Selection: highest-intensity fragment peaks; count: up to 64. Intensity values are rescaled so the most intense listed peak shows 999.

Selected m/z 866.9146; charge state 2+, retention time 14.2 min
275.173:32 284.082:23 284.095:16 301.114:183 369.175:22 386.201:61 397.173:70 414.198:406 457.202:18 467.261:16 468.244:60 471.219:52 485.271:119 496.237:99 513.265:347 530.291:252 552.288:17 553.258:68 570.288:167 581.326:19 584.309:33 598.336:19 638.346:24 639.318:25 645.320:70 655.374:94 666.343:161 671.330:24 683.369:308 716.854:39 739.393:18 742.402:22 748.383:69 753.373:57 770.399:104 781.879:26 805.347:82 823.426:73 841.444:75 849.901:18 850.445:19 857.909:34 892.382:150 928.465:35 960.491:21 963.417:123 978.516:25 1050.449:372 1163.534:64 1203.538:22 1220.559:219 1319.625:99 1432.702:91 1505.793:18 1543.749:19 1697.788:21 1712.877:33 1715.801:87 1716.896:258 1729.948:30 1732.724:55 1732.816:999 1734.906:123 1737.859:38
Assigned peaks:
275.173: y2 +QK
530.291: y5 +PSA
645.320: y6 +D
805.347: y7 +C(+57.02)
892.382: y8 +S
963.417: y9 +A
1050.449: y10 +S
1163.534: y11 +L
1220.559: y12 +G
1319.625: y13 +V
1432.702: y14 +L
716.854: y14^2+
301.114: b3 +GNE
414.198: b4 +L
513.265: b5 +V
570.288: b6 +G
683.369: b7 +L
770.399: b8 +S
841.444: b9 +A
928.465: b10 +S
1203.538: b12 +C(+57.02)D
1543.749: y15-H2O
397.173: b4-NH3
496.237: b5-NH3
553.258: b6-NH3
666.343: b7-NH3
753.373: b8-NH3
823.426: b9-H2O
386.201: a4
485.271: a5
655.374: a7
857.909: precursor-H2O^2+
1732.816: precursor
Peptide matches:
  GNELVGLSASC(+57.02)DPSAQK	very strong, 99%
Theoretical neutral mass: 1731.8098 Da
Intensity explained: 80%
Species: Akkermansia muciniphila
Order not fixed by the main ion series: G1-E3, P13-A15, Q16-K17

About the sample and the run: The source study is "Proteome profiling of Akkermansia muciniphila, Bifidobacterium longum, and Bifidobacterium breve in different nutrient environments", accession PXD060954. This sample is of Akkermansia muciniphila ATCC BAA-835 origin. Experimental condition: strain: ATCC BAA-835; treatment: monoculture; medium: BHI base medium; material: cell pellet; time: 24 h. Proteins were cut into peptides with trypsin. The peptides were measured on timsTOF Pro.